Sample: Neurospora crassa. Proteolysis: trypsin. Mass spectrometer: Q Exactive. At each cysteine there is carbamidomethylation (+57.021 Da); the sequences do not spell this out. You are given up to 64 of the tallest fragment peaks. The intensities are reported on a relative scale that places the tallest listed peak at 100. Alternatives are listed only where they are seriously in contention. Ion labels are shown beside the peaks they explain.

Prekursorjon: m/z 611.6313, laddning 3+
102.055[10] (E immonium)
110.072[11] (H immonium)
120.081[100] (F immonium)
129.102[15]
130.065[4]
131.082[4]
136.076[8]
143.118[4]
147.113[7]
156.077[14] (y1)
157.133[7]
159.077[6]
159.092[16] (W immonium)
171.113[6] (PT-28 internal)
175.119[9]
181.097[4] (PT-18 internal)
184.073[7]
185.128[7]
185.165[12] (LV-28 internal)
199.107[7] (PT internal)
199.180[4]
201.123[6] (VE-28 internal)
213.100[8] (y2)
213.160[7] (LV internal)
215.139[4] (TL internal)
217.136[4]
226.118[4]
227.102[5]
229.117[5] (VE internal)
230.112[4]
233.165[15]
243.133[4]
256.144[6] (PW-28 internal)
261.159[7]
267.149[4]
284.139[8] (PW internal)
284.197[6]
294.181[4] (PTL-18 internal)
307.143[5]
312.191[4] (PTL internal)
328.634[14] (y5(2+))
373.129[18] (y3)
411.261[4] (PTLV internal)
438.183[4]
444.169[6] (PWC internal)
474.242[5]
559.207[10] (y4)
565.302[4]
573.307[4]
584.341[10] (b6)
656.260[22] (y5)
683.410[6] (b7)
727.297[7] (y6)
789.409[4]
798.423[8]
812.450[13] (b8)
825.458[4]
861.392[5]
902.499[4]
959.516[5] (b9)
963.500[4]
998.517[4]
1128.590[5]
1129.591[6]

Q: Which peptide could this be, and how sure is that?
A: SGKPTLVEFFAPWCGH 99%

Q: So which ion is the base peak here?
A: m/z 120.081: F immonium, the immonium ion of phenylalanine.

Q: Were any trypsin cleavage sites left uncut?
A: No site was missed.

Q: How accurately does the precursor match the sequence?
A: Theoretical m/z = 611.6311, thus error = +0.3 ppm.